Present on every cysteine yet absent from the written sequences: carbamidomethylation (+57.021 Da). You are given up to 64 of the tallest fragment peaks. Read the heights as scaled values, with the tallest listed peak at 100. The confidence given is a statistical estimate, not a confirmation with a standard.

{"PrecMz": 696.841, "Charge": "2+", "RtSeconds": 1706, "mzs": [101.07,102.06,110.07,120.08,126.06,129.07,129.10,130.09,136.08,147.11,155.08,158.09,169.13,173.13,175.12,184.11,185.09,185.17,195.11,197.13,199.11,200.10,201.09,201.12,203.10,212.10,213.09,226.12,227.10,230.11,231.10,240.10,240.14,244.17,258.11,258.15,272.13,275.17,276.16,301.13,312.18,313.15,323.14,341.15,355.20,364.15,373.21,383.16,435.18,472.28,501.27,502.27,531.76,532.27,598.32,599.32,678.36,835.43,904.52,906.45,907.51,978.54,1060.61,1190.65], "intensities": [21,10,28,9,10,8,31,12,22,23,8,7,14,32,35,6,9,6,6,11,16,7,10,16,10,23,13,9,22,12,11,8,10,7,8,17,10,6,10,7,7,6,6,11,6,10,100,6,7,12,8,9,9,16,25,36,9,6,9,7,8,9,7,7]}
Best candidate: GATEQAAEYVPEK
Probability: 0.99
PTMs: none
Chemical formula: C60H93N15O23
Explained intensity: 40%
Cleavages seen: 8 of 12
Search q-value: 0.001
From protein: Cleavage stimulation factor subunit 3 (CSTF3, Q12996)
Protein's organism: Homo sapiens
Specificity: one end was not made by the enzyme
Order not fixed by the main ion series: G1-A2, E4-Q5, A7-Y9
Explained peaks: 373.21 y(3) | 129.10 y(1)-H2O | 147.11 y(1) | 212.10 b(3)-H2O | 136.08 imm Y | 101.07 a(2) | 258.15 y(2)-H2O | 230.11 b(3) | 130.09 y(1)-NH3 | 472.28 y(4) | 341.15 b(4)-H2O | 276.16 y(2) | 272.13 AAE internal | 364.15 AEY internal | 102.06 imm E | 129.07 b(2) | 906.45 y(8) | 355.20 y(3)-H2O | 835.43 y(7)

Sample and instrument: Organism: Homo sapiens. Recorded for this sample: strain: HEK293T; material: cytoplasmic fraction; extract: anti-SFPQ immunoprecipitation. Peptides were produced with trypsin as the protease. Which instrument and fragmentation? LTQ Orbitrap Elite and HCD.